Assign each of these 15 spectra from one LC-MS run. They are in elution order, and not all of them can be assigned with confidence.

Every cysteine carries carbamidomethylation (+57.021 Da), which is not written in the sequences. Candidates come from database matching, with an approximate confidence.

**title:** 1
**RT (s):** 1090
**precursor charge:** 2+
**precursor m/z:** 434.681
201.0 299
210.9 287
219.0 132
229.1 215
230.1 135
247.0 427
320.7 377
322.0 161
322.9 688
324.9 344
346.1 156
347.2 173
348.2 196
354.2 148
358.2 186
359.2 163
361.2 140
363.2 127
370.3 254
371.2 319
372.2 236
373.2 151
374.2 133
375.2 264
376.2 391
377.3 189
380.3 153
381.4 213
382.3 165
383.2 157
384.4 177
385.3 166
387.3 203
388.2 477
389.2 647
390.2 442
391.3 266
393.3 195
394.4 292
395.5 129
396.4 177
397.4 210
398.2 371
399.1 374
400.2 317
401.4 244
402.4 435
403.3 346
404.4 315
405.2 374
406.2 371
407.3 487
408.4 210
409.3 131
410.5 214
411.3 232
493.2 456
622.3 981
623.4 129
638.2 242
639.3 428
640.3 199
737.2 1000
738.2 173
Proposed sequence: MDEAM[Oxidation]QK
ID confidence: unlikely
Other possibilities: none found
Neutral mass: 867.347 Da
Peak assignments: 737.2 (y6), 622.3 (y5), 493.2 (y4), 247.0 (b2), 376.2 (b3), 229.1 (b2-H2O), 738.2 (y6 M+1), 219.0 (a2), 623.4 (y5 M+1)

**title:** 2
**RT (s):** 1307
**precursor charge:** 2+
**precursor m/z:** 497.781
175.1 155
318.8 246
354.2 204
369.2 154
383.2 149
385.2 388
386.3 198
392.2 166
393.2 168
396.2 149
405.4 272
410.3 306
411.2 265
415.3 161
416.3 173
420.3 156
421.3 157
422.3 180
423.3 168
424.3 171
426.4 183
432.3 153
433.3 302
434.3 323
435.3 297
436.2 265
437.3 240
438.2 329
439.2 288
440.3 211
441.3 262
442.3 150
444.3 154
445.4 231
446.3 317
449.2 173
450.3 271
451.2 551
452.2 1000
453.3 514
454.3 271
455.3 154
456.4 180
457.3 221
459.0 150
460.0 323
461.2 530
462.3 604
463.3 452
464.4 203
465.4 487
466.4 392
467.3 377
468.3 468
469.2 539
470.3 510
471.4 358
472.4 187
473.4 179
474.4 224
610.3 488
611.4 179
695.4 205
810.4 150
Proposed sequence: RIDGHGAIR
ID confidence: possible
Other possibilities: none found
Neutral mass: 993.547 Da
Peak assignments: 610.3 (y6), 385.2 (b3), 611.4 (y6 M+1), 416.3 (y4), 424.3 (b4-H2O), 175.1 (y1)

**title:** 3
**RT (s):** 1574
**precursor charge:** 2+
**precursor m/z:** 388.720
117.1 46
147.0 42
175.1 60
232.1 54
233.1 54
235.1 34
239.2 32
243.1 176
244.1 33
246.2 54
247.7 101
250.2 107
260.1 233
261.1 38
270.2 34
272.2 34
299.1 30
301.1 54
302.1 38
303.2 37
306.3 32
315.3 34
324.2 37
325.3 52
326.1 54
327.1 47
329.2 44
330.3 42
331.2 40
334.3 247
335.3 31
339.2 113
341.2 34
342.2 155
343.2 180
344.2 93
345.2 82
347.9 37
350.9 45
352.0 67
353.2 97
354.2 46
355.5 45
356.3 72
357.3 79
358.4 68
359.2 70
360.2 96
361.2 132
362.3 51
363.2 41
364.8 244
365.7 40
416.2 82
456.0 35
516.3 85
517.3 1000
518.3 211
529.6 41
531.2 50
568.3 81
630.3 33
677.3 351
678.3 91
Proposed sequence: VCTAVVK
ID confidence: probable
Other possibilities: none found
PTMs: only the fixed ones; Elemental formula: C33H61N9O10S; Backbone bonds with an ion: 6 of 6; Source protein: Putative dynein heavy chain (TCDM_03950, V5BRY4); Neutral mass: 775.425 Da; Residues the ladder does not order: none
Peak assignments: 517.3 (y5), 677.3 (y6), 260.1 (b2), 518.3 (y5 M+1), 343.2 (b3-H2O), 243.1 (b2-NH3), 361.2 (b3), 339.2 (y6++), 250.2 (y5-H2O++), 678.3 (y6 M+1), 345.2 (y3), 416.2 (y4), 246.2 (y2), 232.1 (a2), 531.2 (b5), 147.0 (y1), 630.3 (b6)

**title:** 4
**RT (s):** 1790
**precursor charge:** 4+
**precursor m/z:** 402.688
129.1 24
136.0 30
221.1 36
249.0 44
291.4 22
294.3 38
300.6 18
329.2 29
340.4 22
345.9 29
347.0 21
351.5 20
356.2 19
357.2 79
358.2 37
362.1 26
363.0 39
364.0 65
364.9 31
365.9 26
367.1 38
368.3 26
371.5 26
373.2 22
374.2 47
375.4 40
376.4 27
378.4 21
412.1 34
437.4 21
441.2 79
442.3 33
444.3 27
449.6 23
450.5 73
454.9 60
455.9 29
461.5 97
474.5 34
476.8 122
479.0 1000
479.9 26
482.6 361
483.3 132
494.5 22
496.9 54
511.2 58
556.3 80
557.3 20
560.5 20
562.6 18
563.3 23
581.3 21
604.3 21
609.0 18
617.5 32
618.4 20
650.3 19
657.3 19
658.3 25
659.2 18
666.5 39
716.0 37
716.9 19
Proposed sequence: no reliable match
Neutral mass: 1606.723 Da

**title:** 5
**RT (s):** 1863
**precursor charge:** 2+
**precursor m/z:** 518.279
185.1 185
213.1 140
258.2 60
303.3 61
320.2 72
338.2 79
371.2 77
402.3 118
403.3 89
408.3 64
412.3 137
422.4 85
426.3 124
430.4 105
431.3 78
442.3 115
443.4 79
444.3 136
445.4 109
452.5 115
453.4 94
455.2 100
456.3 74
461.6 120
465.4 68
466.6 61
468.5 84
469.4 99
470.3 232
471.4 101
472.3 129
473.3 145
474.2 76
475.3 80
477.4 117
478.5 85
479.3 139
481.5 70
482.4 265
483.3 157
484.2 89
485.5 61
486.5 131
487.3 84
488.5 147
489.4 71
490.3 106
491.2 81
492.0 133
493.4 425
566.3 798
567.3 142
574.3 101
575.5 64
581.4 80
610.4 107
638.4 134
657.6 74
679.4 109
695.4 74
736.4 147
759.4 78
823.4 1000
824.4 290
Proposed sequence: LVSGIGSGAM[Oxidation]K
ID confidence: probable
Other possibilities: none found
PTMs: oxidation on M10; Elemental formula: C43H78N12O15S; Backbone bonds with an ion: 4 of 10; Source protein: Vacuolar protein sorting-associated protein 13 VPS13 adaptor binding domain-containing protein (TCDM_08061, V5AT23); Neutral mass: 1034.543 Da; Residues the ladder does not order: L1-V2, G6-K11
Peak assignments: 823.4 (y9), 566.3 (y6), 824.4 (y9 M+1), 470.3 (b5), 185.1 (a2), 736.4 (y8), 567.3 (y6 M+1), 213.1 (b2), 412.3 (y9++), 679.4 (y7), 471.4 (b5 M+1)

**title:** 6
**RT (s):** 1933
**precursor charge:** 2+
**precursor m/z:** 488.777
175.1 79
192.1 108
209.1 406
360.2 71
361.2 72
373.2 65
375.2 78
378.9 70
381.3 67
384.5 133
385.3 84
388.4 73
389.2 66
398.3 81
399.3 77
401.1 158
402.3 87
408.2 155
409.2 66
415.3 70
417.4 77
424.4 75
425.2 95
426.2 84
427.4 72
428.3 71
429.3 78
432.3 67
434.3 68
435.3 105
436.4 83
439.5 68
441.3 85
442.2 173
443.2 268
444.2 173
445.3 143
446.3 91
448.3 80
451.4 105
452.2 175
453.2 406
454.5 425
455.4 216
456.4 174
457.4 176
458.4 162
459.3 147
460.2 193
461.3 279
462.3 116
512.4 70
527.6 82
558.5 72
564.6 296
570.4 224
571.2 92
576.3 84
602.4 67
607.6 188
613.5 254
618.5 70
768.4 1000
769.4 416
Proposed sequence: unassigned
Neutral mass: 975.539 Da

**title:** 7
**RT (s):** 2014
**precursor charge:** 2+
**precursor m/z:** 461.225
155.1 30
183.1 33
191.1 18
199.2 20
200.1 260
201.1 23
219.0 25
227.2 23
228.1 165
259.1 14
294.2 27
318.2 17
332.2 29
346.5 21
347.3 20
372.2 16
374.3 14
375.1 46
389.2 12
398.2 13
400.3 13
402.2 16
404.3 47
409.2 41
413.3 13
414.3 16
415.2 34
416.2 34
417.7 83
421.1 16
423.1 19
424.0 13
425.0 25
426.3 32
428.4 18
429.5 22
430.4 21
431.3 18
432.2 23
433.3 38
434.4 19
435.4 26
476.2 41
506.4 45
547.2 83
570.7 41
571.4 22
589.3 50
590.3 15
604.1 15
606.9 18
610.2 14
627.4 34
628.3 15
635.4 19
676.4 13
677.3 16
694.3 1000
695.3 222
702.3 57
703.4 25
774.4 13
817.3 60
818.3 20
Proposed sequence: NIFNDGNK
ID confidence: probable
Other possibilities: none found
PTMs: none; Elemental formula: C39H60N12O14; Backbone bonds with an ion: 4 of 7; Source protein: RRM domain-containing protein (TCDM_04390, V5B118); Neutral mass: 920.435 Da; Residues the ladder does not order: D5-K8
Peak assignments: 694.3 (y6), 200.1 (a2), 695.3 (y6 M+1), 228.1 (b2), 547.2 (y5), 404.3 (y7++), 375.1 (b3), 433.3 (y4), 416.2 (y4-NH3), 415.2 (y4-H2O)

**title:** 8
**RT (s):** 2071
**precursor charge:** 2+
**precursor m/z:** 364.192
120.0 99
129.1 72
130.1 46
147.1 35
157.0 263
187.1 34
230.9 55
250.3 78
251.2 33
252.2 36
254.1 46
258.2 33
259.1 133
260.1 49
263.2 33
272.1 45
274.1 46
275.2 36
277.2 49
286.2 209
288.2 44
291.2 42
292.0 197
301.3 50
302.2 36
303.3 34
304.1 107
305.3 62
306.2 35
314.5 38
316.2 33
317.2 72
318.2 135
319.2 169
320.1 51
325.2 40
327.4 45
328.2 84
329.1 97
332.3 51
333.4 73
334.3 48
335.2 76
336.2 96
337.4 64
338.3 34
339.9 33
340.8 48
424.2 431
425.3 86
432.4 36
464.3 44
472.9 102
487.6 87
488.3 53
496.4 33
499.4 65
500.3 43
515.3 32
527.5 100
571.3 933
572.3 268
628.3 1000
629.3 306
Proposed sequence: no reliable match
Neutral mass: 726.369 Da

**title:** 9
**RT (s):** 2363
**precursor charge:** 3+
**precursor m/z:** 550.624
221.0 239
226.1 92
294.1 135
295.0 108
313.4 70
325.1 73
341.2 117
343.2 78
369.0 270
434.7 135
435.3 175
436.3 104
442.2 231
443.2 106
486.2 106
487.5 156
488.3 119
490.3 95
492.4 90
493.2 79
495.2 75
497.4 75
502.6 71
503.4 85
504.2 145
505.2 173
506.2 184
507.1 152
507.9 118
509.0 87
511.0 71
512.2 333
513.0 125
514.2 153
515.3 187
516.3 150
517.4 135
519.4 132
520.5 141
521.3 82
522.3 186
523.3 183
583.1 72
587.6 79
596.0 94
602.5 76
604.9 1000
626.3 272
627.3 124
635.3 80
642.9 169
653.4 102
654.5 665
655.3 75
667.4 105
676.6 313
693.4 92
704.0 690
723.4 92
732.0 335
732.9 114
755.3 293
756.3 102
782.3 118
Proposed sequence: DKVVPNELEGMYKK
ID confidence: probable
Other possibilities: none found
PTMs: none; Elemental formula: C73H120N18O23S; Backbone bonds with an ion: 7 of 13; Source protein: 60S ribosomal protein L5 (TCDM_07951, V5BHY0); Neutral mass: 1648.850 Da; Residues the ladder does not order: D1-K2, P5-N6, G10-K14
Peak assignments: 604.9 (y10++), 704.0 (y12++), 654.5 (y11++), 755.3 (y6), 626.3 (y5), 442.2 (b4), 522.3 (b5-NH3), 434.7 (y7++), 627.3 (y5 M+1), 782.3 (b7), 653.4 (b6), 756.3 (y6 M+1), 226.1 (b2-H2O), 635.3 (b6-H2O), 343.2 (b3), 325.1 (b3-H2O)

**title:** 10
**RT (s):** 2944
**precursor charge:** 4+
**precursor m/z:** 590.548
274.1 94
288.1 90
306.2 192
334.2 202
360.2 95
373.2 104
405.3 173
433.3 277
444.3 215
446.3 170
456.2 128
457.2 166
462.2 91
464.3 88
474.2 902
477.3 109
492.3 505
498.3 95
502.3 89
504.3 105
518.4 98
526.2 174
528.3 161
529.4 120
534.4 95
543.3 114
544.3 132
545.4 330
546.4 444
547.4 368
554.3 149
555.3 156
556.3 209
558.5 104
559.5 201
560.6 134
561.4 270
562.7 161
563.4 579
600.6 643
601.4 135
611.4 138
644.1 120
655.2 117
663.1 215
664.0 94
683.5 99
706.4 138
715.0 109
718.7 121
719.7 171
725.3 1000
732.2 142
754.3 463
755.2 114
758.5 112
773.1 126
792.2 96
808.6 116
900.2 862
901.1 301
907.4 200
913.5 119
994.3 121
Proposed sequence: VSGEGMPSADGGRGDLYVITHLK
ID confidence: probable
Other possibilities: none found
PTMs: none; Elemental formula: C101H163N29O34S; Backbone bonds with an ion: 7 of 22; Source protein: Chaperone DNAJ protein (TCDM_00202, V5C2Y5); Neutral mass: 2358.163 Da; Residues the ladder does not order: G3-E4, G5-M6, P7-D10, G11-V18, T20-K23
Peak assignments: 725.3 (y21+++), 900.2 (y17++), 600.6 (y17+++), 754.3 (y22+++), 611.4 (y5), 994.3 (y19++), 543.3 (b6-H2O), 715.0 (y13++), 373.2 (b4), 498.3 (y4)

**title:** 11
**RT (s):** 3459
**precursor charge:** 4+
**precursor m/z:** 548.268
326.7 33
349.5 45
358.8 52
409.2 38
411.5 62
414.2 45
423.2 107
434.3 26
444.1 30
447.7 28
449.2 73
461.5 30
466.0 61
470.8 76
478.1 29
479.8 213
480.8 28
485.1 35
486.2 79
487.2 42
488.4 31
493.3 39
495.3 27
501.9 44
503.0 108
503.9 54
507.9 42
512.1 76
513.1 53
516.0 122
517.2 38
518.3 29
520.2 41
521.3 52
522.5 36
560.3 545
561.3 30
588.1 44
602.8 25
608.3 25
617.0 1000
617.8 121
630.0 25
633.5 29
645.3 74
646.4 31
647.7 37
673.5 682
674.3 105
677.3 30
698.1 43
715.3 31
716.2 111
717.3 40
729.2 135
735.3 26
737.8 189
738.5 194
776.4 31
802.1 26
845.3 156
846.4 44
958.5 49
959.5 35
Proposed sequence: GEEETSLPCVDKKGGVNGWK
ID confidence: unlikely
Other possibilities: none found
Neutral mass: 2189.043 Da
Peak assignments: 673.5 (b12++), 737.8 (b13++), 845.3 (y8), 423.2 (y8++), 846.4 (y8 M+1)

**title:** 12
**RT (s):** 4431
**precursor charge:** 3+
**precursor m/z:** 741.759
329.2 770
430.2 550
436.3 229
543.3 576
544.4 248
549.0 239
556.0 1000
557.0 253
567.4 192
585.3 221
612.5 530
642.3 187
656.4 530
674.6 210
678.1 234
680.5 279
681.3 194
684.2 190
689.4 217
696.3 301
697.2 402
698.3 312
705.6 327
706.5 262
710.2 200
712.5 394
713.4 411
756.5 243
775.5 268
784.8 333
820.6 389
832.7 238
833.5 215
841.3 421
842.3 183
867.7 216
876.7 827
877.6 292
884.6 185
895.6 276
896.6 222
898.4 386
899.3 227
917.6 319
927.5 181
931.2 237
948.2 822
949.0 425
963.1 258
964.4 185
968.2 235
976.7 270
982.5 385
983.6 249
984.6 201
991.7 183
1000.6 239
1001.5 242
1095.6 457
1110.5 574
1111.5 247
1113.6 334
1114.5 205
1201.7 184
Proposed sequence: GTISILQSTVLPEEVLLTGPR
ID confidence: confident
Other possibilities: none found
PTMs: none; Elemental formula: C99H171N25O32; Backbone bonds with an ion: 11 of 20; Source protein: U3 snoRNA-associated protein UTP11 (TCDM_00576, V5BX19); Neutral mass: 2222.255 Da; Residues the ladder does not order: G1-I5, T9-V10, P12-E13, E14-V15, G19-R21
Peak assignments: 556.0 (y10++), 876.7 (y16++), 948.2 (b18++), 329.2 (y3), 543.3 (y5), 1110.5 (y10), 430.2 (y4), 656.4 (y6), 612.5 (y11++), 841.3 (b16++), 713.4 (b7), 712.5 (y13++), 1113.6 (b11), 784.8 (b15++), 976.7 (y18++ or b19++), 775.5 (b15-H2O++), 544.4 (y5 M+1), 1111.5 (y10 M+1), 1000.6 (b10), 585.3 (b6), 1114.5 (b11 M+1), 567.4 (b6-H2O), 884.6 (y8)

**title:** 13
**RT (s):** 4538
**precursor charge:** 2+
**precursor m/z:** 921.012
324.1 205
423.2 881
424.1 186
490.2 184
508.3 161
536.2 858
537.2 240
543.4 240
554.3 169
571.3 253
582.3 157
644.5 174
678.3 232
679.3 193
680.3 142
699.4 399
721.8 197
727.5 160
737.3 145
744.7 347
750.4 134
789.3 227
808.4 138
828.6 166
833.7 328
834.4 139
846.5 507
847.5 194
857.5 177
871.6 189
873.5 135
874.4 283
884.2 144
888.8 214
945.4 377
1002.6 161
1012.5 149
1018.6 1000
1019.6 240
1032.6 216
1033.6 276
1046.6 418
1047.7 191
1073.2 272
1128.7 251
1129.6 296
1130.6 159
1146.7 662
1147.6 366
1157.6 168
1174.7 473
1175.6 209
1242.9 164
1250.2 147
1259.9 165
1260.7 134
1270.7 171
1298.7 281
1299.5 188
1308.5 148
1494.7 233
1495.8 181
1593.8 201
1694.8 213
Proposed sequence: not identified
Neutral mass: 1840.009 Da

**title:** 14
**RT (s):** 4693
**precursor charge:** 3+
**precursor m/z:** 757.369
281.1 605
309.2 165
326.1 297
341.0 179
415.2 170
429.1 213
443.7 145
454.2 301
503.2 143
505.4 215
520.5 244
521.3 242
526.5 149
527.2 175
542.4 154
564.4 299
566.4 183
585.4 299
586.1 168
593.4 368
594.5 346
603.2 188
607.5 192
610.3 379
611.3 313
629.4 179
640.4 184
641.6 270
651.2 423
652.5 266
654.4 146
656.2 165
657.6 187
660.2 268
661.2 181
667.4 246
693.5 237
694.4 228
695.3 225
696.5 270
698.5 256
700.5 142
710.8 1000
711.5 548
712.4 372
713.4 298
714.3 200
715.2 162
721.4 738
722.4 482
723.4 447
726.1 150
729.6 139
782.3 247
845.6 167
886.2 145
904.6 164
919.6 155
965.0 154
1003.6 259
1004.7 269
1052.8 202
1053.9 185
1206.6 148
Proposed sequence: no confident match
Neutral mass: 2269.085 Da

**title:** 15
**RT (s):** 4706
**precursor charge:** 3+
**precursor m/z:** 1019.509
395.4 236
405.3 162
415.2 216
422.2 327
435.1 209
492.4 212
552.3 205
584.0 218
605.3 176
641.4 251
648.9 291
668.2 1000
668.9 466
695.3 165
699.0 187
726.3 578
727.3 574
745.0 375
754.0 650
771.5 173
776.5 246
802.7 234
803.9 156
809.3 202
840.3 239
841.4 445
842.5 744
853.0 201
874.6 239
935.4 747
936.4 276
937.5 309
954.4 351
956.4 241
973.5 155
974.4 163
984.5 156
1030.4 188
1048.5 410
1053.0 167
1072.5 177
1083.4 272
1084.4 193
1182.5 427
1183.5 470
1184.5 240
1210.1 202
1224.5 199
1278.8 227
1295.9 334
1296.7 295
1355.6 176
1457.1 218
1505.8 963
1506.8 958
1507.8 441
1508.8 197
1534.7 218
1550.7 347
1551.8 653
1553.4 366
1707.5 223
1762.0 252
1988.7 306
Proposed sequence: unidentified
Neutral mass: 3055.505 Da

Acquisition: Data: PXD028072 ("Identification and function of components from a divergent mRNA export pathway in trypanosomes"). Origin (species): Trypanosoma cruzi Dm28c. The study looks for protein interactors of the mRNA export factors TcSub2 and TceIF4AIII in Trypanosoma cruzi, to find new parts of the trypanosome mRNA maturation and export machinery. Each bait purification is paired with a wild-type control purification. Sample details: strain: Dm28c; treatment: pull-down bait TcSub2. Protease used: trypsin. Instrument: LTQ Orbitrap XL ETD. MS2 resolution: low (0.5 m/z tolerance).